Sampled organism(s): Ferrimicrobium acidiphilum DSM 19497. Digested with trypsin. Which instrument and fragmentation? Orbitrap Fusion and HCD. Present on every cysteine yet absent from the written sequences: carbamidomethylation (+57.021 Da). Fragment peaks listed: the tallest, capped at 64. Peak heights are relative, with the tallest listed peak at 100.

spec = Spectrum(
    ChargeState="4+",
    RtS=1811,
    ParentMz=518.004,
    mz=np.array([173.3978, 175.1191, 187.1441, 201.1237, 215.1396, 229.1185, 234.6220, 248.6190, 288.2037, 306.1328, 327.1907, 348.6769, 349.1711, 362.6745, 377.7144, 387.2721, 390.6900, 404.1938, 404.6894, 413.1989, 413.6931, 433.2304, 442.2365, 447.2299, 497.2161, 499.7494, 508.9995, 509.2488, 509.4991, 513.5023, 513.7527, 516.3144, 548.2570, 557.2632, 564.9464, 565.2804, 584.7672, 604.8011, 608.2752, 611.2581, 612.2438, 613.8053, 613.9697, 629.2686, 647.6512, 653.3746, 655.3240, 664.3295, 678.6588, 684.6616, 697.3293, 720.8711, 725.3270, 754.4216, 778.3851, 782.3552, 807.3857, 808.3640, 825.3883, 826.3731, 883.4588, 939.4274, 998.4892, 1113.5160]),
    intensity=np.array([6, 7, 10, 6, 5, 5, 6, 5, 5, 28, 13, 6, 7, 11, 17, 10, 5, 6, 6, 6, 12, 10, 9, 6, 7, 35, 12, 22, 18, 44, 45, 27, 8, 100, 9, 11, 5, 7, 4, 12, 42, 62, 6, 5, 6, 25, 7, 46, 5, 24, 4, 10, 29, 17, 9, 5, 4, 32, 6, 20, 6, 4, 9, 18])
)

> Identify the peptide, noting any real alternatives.
QTFHDLTLDDETHEVLR - confident

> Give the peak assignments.
175.1191 [y1], 288.2037 [y2], 387.2721 [y3], 516.3144 [y4], 653.3746 [y5], 327.1907 [y5++], 754.4216 [y6], 377.7144 [y6++], 883.4588 [y7], 442.2365 [y7++], 998.4892 [y8], 499.7494 [y8++], 1113.5160 [y9], 557.2632 [y9++], 613.8053 [y10++], 664.3295 [y11++], 720.8711 [y12++], 778.3851 [y13++], 564.9464 [y14+++], 613.9697 [y15+++], 647.6512 [y16+++], 629.2686 [b5], 433.2304 [y7-H2O++], 548.2570 [y9-H2O++], 604.8011 [y10-H2O++], 655.3240 [y11-H2O++], 497.2161 [b4-NH3], 248.6190 [b4-H2O++], 611.2581 [b5-H2O], 612.2438 [b5-NH3], 306.1328 [b5-H2O++], 725.3270 [b6-NH3], 362.6745 [b6-H2O++], 825.3883 [b7-H2O], 826.3731 [b7-NH3], 413.1989 [b7-H2O++], 413.6931 [b7-NH3++], 584.7672 [b10-H2O++], 939.4274 [b16-NH3++], 513.5023 [precursor-H2O++++], 513.7527 [precursor-NH3++++], 187.1441 [LT-CO internal], 201.1237 [DL-CO internal], 215.1396 [LT internal], 229.1185 [DL internal], 565.2804 [y14+++ M+1]

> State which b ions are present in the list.
b5.

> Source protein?
Putative transcriptional regulatory protein TcrX (tcrX, A0A0D8FY53), residues 140 to 156.